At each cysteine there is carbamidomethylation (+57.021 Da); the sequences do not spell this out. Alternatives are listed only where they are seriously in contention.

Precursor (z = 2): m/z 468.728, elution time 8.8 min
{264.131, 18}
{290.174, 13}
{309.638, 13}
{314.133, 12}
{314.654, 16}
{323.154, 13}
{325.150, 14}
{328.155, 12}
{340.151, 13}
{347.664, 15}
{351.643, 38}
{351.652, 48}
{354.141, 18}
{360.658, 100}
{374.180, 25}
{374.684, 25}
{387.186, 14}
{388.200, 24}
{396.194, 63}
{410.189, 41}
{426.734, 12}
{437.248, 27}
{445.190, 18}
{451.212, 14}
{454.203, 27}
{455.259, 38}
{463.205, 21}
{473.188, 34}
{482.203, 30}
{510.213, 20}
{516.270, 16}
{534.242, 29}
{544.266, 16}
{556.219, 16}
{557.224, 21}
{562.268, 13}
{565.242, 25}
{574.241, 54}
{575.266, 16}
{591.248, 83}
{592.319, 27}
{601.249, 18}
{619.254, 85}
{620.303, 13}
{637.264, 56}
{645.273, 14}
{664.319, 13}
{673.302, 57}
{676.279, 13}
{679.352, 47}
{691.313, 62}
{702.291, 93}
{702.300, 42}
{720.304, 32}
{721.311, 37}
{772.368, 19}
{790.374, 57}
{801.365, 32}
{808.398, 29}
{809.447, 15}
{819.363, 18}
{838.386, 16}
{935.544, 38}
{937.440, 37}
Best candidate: GAESHHTVV
Confidence in the match: almost certain, 99%
Formula: C39H61N13O14; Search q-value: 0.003; Protein: Vitamin B12 receptor (CCNA_01826, A0A0H3C7I0); Neutral mass: 935.441 Da; Termini: one end was not made by the enzyme
Peak annotations: b7-H2O^2 at 351.652, int ESH at 354.141, b7^2 at 360.658, b8^2 at 410.189, y4-H2O at 437.248, a5 at 454.203, y4 at 455.259, int SHHT at 463.205, b5 at 482.203, y5 at 592.319, b6-H2O at 601.249, b6 at 619.254, y6 at 679.352, b7-H2O at 702.300, b7 at 720.304, y7-H2O at 790.374, b8-H2O at 801.365, y7 at 808.398, b8 at 819.363

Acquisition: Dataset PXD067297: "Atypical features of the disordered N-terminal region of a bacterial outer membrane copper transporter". Organism(s): Caulobacter vibrioides NA1000. The proteins underwent trypsin digestion. The instrument used was timsTOF Pro.